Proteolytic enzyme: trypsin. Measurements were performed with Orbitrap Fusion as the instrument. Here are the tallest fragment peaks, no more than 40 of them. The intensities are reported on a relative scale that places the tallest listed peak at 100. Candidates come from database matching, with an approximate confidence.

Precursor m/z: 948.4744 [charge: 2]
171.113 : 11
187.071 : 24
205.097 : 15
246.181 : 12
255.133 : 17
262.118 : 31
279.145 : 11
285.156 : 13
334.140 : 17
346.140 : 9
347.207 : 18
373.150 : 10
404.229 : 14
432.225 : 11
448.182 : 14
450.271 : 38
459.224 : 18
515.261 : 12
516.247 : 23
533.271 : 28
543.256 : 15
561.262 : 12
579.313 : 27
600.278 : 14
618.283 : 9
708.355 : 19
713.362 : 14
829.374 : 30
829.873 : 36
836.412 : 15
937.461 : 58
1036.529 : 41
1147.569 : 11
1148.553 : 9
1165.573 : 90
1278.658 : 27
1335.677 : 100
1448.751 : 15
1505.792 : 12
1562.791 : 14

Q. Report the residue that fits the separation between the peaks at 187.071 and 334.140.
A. The spacing of 147.069 matches phenylalanine (F), whose residue mass is 147.068.

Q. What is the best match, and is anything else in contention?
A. GEFGGLGIEVTQEEGFVK (very strong)

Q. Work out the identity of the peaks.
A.
171.113  internal GL
187.071  b2
205.097  internal FG
246.181  y2
262.118  internal FGG
285.156  internal GGLG
334.140  b3
373.150  b4-H2O
448.182  b5
450.271  y4
533.271  a6
543.256  b6-H2O
561.262  b6
579.313  y5
600.278  b7-H2O
618.283  b7
708.355  y6
713.362  b8-H2O
836.412  y7
937.461  y8
1036.529  y9
1147.569  y10-H2O
1148.553  y10-NH3
1165.573  y10
1278.658  y11
1335.677  y12
1448.751  y13
1505.792  y14
1562.791  y15

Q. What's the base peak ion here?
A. It is y12 at m/z 1335.677: the last 12 residues (GIEVTQEEGFVK), charge 1+.

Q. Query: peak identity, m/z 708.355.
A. Peak m/z 708.355 -> y6: the last 6 residues (EEGFVK), charge 1+.

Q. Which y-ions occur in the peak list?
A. y2, y4, y5, y6, y7, y8, y9, y10, y11, y12, y13, y14 and y15.

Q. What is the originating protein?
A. Carboxyl-terminal protease family protein (SPO3812, Q5LLV9, Ruegeria pomeroyi), residues 97 to 114.